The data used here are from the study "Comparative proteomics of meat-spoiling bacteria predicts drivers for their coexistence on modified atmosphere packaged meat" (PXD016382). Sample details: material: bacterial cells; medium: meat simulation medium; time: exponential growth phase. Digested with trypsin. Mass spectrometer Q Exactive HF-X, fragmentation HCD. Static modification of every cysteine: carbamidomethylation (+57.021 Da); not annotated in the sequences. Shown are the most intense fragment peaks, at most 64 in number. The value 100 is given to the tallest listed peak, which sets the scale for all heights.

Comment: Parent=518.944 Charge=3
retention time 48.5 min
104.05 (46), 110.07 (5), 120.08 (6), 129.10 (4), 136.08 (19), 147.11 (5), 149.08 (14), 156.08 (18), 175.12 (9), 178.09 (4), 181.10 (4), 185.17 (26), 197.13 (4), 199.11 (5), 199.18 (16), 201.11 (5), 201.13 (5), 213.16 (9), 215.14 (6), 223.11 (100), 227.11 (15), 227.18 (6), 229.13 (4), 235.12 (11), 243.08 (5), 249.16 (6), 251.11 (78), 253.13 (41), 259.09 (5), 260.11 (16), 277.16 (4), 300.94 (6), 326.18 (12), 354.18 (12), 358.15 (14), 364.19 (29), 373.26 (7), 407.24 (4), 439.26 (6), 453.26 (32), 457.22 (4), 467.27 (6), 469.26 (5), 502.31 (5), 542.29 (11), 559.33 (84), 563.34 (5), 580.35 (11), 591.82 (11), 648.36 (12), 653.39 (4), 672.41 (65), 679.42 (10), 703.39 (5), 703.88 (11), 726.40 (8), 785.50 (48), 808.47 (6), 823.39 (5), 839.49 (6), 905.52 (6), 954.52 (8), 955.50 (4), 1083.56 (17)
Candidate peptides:
* MQLVEDLYRPYK	confident
Mods: none
Theoretical neutral mass: 1553.7912 Da
Matched intensity: 20%
Backbone bonds with an ion: 9 of 11
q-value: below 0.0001
Measured neutral mass: 1553.810 Da
Matched peaks: 147.11 is y1 | 407.24 is y3 | 563.34 is y4 | 726.40 is y5 | 839.49 is y6 | 954.52 is y7 | 1083.56 is y8 | 542.29 is y8^2 | 591.82 is y9^2 | 648.36 is y10^2 | 260.11 is b2 | 129.10 is y1-H2O | 703.39 is y11-H2O^2 | 703.88 is y11-NH3^2 | 243.08 is b2-NH3 | 104.05 is immonium M | 136.08 is immonium Y